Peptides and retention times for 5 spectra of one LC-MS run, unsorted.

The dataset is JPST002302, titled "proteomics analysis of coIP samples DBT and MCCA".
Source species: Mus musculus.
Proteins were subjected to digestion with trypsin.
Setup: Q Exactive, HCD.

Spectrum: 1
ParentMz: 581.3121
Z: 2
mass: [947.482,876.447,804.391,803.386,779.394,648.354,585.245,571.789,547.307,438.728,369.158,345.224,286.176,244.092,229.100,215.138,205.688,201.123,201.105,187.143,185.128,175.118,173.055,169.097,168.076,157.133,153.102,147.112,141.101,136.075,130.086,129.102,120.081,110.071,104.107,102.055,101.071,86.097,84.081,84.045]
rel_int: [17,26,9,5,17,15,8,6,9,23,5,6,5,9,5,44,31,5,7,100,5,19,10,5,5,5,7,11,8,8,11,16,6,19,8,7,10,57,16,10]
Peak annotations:
147.112	y(1) +K
547.307	y(5)
648.354	y(6) +T
779.394	y(7) +M
876.447	y(8) +P
438.728	y(8) 2+
947.482	y(9) +A
215.138	b(2) +TI
286.176	b(3) +A
129.102	y(1)-H2O
130.086	y(1)-NH3
187.143	a(2)
141.101	AP-CO internal
157.133	IA-CO internal
169.097	AP internal
185.128	IA internal
201.105	PM-CO internal
229.100	PM internal
84.045	Imm-E-H2O
84.081	Imm-K-NH3
86.097	Imm-L/I
102.055	Imm-E
Peptide call: TIAPMTGTIEK
Probability correct: 0.99
tR = 15.5 min

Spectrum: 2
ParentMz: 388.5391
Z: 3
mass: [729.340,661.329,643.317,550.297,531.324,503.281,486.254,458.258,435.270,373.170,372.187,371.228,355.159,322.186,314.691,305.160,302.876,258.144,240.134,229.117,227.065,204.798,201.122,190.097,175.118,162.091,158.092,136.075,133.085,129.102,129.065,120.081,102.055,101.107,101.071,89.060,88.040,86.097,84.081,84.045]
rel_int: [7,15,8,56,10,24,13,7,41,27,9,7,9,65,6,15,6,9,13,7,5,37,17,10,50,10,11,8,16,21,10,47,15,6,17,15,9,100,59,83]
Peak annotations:
175.118	y(1) +R
322.186	y(2) +F
435.270	y(3) +L
550.297	y(4) +D
258.144	b(2) +KQ[Deamidated]
373.170	b(3) +D
486.254	b(4) +L
729.340	b(6) +QD
158.092	y(1)-NH3
305.160	y(2)-NH3
661.329	y(5)-NH3
240.134	b(2)-H2O
355.159	b(3)-H2O
101.107	a(1)
458.258	a(4)
201.122	DL-CO internal
229.117	DL internal
84.045	Imm-Q-NH3
84.081	Imm-K-NH3
86.097	Imm-L/I
88.040	Imm-D
101.071	Imm-Q
120.081	Imm-F
Peptide call: KQ[Deamidated]DLQDLFR
Probability correct: 0.98
tR = 22.7 min

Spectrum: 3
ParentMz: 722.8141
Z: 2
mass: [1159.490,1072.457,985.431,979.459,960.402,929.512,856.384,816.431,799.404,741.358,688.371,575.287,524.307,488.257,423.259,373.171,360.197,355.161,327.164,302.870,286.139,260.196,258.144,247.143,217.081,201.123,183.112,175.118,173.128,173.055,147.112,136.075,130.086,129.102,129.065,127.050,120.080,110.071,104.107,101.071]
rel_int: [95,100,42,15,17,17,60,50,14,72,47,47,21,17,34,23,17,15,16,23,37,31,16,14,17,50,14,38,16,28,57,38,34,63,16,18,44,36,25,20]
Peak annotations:
147.112	y(1) +K
260.196	y(2) +L
423.259	y(3) +Y
524.307	y(4) +T
741.358	y(6) +GC[Carbamidomethyl]
856.384	y(7) +D
985.431	y(8) +E
1072.457	y(9) +S
1159.490	y(10) +S
173.055	b(2) +GD
286.139	b(3) +L
373.171	b(4) +S
129.102	y(1)-H2O
130.086	y(1)-NH3
355.161	b(4)-H2O
258.144	a(3)
173.128	LS-CO internal
183.112	LS-H2O internal
201.123	LS internal
217.081	SE internal
136.075	Imm-Y
Peptide call: GDLSSEDGC[Carbamidomethyl]TYLK
Probability correct: 0.99
tR = 16.2 min

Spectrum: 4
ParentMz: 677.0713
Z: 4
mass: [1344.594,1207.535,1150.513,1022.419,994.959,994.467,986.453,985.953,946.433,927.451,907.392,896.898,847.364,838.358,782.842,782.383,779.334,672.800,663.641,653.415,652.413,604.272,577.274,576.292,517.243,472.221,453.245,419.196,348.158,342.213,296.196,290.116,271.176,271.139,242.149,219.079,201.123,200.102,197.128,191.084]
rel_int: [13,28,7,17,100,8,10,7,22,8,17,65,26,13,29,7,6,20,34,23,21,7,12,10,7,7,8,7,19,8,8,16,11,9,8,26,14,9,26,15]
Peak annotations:
577.274	y(4)
779.334	y(6) +SD
907.392	y(7) +Q
1022.419	y(8) +D
1150.513	y(9) +K
1207.535	y(10) +G
604.272	y(10) 2+
1344.594	y(11) +H
672.800	y(11) 2+
782.842	y(13) 2+ +GY
847.364	y(14) 2+ +E
896.898	y(15) 2+ +V
946.433	y(16) 2+ +V
994.959	y(17) 2+ +P
663.641	y(17) 3+
201.123	b(2) +SI
348.158	b(3) +M[Oxidation]
419.196	b(4) +A
271.176	y(2)-NH3
838.358	y(14)-H2O 2+
985.953	y(17)-H2O 2+
986.453	y(17)-NH3 2+
472.221	b(5)-H2O
191.084	M[Oxidation]A-CO internal
197.128	VP internal
200.102	AAG internal
219.079	M[Oxidation]A internal
271.139	AAAG internal
290.116	M[Oxidation]AA internal
296.196	VPV internal
Peptide call: SIM[Oxidation]AAAGVPVVEGYHGKDQSDQ[Deamidated]C[Carbamidomethyl]LR
Probability correct: 0.90
tR = 18.1 min

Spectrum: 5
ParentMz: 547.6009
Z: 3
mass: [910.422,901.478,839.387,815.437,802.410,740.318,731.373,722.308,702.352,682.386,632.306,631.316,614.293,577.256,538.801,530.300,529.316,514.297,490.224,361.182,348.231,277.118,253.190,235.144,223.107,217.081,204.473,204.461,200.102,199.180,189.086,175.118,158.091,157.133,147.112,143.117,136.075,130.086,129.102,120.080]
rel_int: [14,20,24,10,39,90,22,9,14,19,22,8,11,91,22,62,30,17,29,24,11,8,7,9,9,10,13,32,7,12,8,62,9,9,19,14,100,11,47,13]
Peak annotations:
175.118	y(1) +R
361.182	y(3) +AD
490.224	y(4) +E
577.256	y(5) +S
740.318	y(6) +Y
839.387	y(7) +V
910.422	y(8) +A
632.306	b(6)
731.373	b(7) +V
802.410	b(8) +A
901.478	b(9) +V
158.091	y(1)-NH3
722.308	y(6)-H2O
614.293	b(6)-H2O
189.086	Q[Deamidated]S-CO internal
217.081	Q[Deamidated]S internal
136.075	Imm-Y
Peptide call: KMGVQ[Deamidated]SVAVYSEADR
Probability correct: 0.95
tR = 16.8 min